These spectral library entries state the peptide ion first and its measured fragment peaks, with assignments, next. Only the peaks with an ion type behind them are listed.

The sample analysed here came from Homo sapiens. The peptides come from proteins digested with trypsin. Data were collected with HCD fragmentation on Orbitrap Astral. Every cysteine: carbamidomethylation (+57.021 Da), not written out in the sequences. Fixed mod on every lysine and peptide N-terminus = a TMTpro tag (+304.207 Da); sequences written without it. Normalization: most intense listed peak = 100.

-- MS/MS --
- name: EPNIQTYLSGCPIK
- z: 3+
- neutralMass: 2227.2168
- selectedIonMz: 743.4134
# Product m/z,rel_int,Ion
136.075,60.84,immonium Y
212.103,42.07,int(PN)
230.112,12.73,int(QT)
237.122,14.66,int(TY-CO)
242.149,6.10,int(IQ)
265.117,13.67,int(TY)
305.215,13.24,whole tag
325.186,14.99,int(PNI)
331.232,16.16,y3++
434.257,72.36,b1
451.319,78.96,y1
564.403,21.90,y2
645.352,88.96,b3
661.457,100.00,y3
740.431,6.11,b4-H2O
758.434,55.08,b4
878.508,16.27,y5
886.489,18.59,b5
965.542,35.55,y6
969.528,16.80,b6-H2O
987.541,20.20,b6
1150.602,5.51,b7
P(correct): 99%

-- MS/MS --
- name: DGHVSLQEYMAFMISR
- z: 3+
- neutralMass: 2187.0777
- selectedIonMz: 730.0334
# Product m/z,rel_int,Ion
110.071,59.33,immonium H
120.081,15.47,immonium F
175.119,13.55,y1
201.122,23.17,int(SL)
245.124,25.12,y2-NH3
307.663,92.09,b3++
357.202,35.50,b4++
391.707,67.09,b5-H2O++
400.713,100.00,b5++
420.240,16.02,b1
448.250,23.73,b6-H2O++
477.264,56.45,b2
506.276,19.54,y4
577.298,26.12,b8-NH3++
585.806,45.73,b8++
614.323,35.23,b3
653.339,25.46,y5
667.340,22.02,b9++
685.392,16.96,a4
713.395,15.42,b4
724.361,59.03,prec-NH3+++
800.419,17.14,b5
847.912,11.38,y14-NH3++
855.419,26.34,y7
1018.483,18.23,y8
1147.530,71.09,y9
1258.566,17.00,y10-NH3
1275.581,16.87,y10
1276.585,20.75,y10 isotope
P(correct): 99%